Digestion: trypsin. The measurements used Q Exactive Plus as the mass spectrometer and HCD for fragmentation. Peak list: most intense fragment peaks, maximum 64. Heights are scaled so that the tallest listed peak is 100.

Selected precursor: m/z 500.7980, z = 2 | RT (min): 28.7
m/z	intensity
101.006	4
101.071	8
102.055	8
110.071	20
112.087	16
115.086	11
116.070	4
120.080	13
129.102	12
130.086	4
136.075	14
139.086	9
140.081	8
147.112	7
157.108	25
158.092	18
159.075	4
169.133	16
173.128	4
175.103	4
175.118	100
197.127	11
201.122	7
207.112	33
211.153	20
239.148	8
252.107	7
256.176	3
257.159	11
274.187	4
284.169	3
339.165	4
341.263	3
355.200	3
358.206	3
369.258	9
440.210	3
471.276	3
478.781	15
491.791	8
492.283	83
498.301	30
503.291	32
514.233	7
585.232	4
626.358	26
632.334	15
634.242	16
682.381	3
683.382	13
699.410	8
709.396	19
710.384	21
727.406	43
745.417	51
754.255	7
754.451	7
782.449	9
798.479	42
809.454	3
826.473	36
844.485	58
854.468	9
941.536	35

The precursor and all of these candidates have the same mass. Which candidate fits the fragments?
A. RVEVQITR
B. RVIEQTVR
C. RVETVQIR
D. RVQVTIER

Option B, RVIEQTVR. b and y ions with a match: 5 for A, 12 for B, 5 for C and 5 for D.

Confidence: high
Interpreted peaks:
immonium Q	101.071
immonium E	102.055
immonium R-17	112.087
y(1)-18	157.108
y(1)-17	158.092
int(TV-28)	173.128
y(1)	175.118
int(TV)	201.122
b(2)-17	239.148
b(2)	256.176
y(2)-17	257.159
y(2)	274.187
a(3)	341.263
b(6)-18^2	355.200
y(3)-17	358.206
b(3)	369.258
precursor-18^2	491.791
precursor-17^2	492.283
b(4)	498.301
y(4)	503.291
b(5)	626.358
y(5)	632.334
a(6)	699.410
b(6)-18	709.396
b(6)-17	710.384
b(6)	727.406
y(6)	745.417
a(7)	798.479
b(7)-17	809.454
b(7)	826.473
y(7)	844.485